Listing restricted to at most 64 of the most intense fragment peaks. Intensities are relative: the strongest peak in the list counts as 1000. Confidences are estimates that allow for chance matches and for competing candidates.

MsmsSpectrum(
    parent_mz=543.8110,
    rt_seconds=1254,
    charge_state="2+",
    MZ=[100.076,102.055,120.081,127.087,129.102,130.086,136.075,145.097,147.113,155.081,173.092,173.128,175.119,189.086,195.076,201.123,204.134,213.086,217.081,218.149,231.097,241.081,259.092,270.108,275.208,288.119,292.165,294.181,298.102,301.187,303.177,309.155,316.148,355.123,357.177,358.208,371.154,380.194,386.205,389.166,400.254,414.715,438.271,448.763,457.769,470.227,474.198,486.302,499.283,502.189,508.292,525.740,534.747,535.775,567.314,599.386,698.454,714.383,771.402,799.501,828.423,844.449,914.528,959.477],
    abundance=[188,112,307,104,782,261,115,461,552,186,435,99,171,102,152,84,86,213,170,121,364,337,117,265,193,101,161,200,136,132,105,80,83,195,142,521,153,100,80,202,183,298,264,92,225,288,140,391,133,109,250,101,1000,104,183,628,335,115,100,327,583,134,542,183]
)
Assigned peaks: y1-H2O 129.102 | y1-NH3 130.086 | a2 145.097 | y1 147.113 | b2-H2O 155.081 | b2 173.092 | internal TV-CO 173.128 | internal TD-CO 189.086 | internal TV 201.123 | y2 204.134 | internal TD 217.081 | b3-H2O 270.108 | b3 288.119 | y3 301.187 | internal DTV 316.148 | y4 358.208 | b4-H2O 371.154 | b4 389.166 | y8²⁺ 400.254 | y9-H2O²⁺ 448.763 | y9²⁺ 457.769 | b5-H2O 470.227 | y5 486.302 | y10-H2O²⁺ 499.283 | y10²⁺ 508.292 | y6 599.386 | y7 698.454 | y8 799.501 | y9 914.528
Peptide candidates:
1) ATDTVIKGPGK: very high, 99%
Modified residues: none | Formula: C47H83N13O16 | Precursor error: -0.6 ppm | Intensity explained: 54% | Bonds covered: 10 of 10 | Order taken from the database: none
Apparently also in the isolation window: EEGGFEYKK (2+), giving b2 259.092 | y2 275.208 | y3 438.271 | y4 567.314 | y5 714.383 | y6 771.402 | y7 828.423

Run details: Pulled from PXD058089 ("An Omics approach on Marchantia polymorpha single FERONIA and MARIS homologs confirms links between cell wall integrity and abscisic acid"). Sample: Marchantia polymorpha. Conditions of this sample: run type: fraction series; material: thallus with rhizoids; pooled conditions: Tak-1, Tak-2, Mpfer-1, Mpmri-1; extract: strong cation exchange fractionation; fraction: SCX fraction 7. Cleavage enzyme: trypsin. The peptide ions were fragmented by HCD; the mass spectrometer was Q Exactive Plus.